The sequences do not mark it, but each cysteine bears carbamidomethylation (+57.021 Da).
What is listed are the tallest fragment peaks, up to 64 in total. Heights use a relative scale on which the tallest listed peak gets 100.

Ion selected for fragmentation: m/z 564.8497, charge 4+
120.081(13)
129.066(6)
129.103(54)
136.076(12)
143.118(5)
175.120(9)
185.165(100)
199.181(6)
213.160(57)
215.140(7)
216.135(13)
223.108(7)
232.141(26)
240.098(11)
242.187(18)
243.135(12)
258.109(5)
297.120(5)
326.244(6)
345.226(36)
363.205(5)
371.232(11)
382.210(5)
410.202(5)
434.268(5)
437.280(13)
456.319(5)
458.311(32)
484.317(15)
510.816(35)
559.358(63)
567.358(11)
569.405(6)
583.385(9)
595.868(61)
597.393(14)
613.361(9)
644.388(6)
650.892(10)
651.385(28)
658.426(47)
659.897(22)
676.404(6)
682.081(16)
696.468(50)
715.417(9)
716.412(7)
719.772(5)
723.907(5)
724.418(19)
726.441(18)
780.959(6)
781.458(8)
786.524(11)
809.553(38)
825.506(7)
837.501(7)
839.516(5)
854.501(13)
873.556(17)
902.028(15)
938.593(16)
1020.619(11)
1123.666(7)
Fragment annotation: a2 at 185.165, y5 at 559.358, y11 2+ at 595.868, b2 at 213.160, b6 at 696.468, y6 at 658.426, b7 at 809.553, y3 at 345.226, y9 2+ at 510.816, y4 at 458.311, y12-NH3 2+ at 651.385, y2 at 232.141, y12 2+ at 659.897, y13 2+ at 724.418, LK internal at 242.187, y8 at 873.556, b8 at 938.593, y18 3+ at 682.081, y16 2+ at 902.028, LLKE internal at 484.317, SK internal at 216.135, y8 2+ at 437.280, immonium F at 120.081, EI internal at 243.135, EQ-H2O internal at 240.098, y9 at 1020.619, LKE internal at 371.232, y7 at 786.524, y10 2+ at 567.358, y12-H2O 2+ at 650.892, b5 at 583.385, y1 at 175.120, y13-H2O 2+ at 715.417, y14 2+ isotope at 781.458, y15 2+ at 837.501, TL internal at 215.140, b10 at 1123.666, y14 2+ at 780.959, b3 at 326.244, y17 3+ at 644.388, FSK internal at 363.205, y19 3+ at 719.772, EQ internal at 258.109
Candidates, best first:
1) VLLKEILEQGLFSKVTLIGR - 0.99
PTMs: none
Chemical formula: C105H182N26O28
Backbone bonds with an ion: 19 of 19
Protein's organism: Homo sapiens
Observed mass: 2255.370 Da
Stretches of unproven order: none

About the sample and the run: Organism: Homo sapiens. Proteolysis: trypsin. The spectra were recorded with HCD fragmentation.